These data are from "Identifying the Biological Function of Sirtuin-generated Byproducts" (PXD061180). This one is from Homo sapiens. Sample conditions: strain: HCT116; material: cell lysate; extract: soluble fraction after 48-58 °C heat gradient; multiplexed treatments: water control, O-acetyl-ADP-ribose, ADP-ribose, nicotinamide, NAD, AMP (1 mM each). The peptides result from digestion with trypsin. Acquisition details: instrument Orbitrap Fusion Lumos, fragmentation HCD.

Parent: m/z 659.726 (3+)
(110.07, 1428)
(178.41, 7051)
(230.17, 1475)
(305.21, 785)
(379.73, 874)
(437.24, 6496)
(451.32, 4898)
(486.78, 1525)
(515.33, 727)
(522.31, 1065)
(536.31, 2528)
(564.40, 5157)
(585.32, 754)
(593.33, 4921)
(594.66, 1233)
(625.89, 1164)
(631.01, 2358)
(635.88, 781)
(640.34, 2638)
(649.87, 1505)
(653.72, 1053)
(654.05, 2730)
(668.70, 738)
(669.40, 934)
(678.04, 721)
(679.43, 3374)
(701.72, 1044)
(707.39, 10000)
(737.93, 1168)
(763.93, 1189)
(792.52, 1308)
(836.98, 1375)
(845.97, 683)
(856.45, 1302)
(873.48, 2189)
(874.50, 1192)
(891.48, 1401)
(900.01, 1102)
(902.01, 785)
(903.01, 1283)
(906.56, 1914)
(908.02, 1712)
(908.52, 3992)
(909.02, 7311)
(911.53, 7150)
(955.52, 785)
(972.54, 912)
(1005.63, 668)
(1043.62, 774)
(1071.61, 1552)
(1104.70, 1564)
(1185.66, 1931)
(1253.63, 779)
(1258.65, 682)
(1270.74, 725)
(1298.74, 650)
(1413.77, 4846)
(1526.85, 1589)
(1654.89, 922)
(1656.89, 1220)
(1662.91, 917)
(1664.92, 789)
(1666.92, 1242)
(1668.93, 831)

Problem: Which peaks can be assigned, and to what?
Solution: y1 at 451.32; y2 at 564.40; y3 at 679.43; y4 at 792.52; y5 at 906.56; y6 at 1005.63; y7 at 1104.70; b4^2 at 379.73; b5 at 873.48; b5^2 at 437.24; b6 at 972.54; b6^2 at 486.78; b7 at 1071.61; b7^2 at 536.31; b8 at 1185.66; b8^2 at 593.33; b9 at 1298.74; b9^2 at 649.87; b10 at 1413.77; b10^2 at 707.39; b11 at 1526.85; b11^2 at 763.93; b2-NH3 at 515.33; b5-NH3 at 856.45; b6-NH3 at 955.52; a7 at 1043.62; a9 at 1270.74; parent-H2O^3 at 653.72; parent-NH3^3 at 654.05; whole tag at 305.21

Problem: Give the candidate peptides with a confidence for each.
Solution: [TMTpro]-ARPEDVVNLDLK[TMTpro]
Est. probability: 0.99

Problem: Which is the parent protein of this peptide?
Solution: Beta-parvin (PARVB, Q9HBI1), residues 336 to 347.

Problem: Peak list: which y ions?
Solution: y1, y2, y3, y4, y5, y6 and y7.

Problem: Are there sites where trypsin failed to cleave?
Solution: Zero.